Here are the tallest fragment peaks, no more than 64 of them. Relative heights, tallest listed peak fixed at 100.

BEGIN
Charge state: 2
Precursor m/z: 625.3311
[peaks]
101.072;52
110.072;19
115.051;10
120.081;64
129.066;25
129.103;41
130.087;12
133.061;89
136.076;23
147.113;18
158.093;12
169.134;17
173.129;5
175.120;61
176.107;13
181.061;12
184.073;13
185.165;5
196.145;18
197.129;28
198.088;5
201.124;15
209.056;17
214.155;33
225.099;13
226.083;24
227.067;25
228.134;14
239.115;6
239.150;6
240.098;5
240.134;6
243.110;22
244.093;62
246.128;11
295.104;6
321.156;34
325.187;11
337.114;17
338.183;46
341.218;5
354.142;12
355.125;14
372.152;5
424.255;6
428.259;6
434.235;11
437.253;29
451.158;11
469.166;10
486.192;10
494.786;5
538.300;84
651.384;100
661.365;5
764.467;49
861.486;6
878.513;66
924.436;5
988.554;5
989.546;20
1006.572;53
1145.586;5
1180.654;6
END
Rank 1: DQQNLLTVYR
Match confidence: very high
Modified residues: none
Calculated monoisotopic mass: 1248.6463 Da
Bonds covered: 8 of 9
Protein match: Nonsense-mediated mRNA decay protein (NCU01939, Q7SDN4)
Organism: Neurospora crassa
Neutral mass: 1248.648 Da
Peaks accounted for: 101.07 -> imm(Q); 136.08 -> imm(Y); 158.09 -> y1-17; 173.13 -> int. TV-28; 175.12 -> y1; 201.12 -> int. TV; 226.08 -> b2-18; 227.07 -> b2-17; 228.13 -> int. NL; 243.11 -> int. QN; 244.09 -> b2; 321.16 -> y2-17; 338.18 -> y2; 341.22 -> int. NLL; 354.14 -> b3-18; 355.13 -> b3-17; 372.15 -> b3; 437.25 -> y3; 469.17 -> b4-17; 486.19 -> b4; 494.79 -> y8-18^2+; 538.30 -> y4; 651.38 -> y5; 764.47 -> y6; 861.49 -> y7-17; 878.51 -> y7; 988.55 -> y8-18; 989.55 -> y8-17; 1006.57 -> y8

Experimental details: Biological source: Neurospora crassa. Conditions of this sample: strain: FGSC 2489; genotype: wild type; medium: Vogel's salts, pre-grown on 2% sucrose; treatment: cellobiose; dose: 0.5%; time: 2 minute. Enzymatic digestion was performed using trypsin. Note that the instrument was Q Exactive.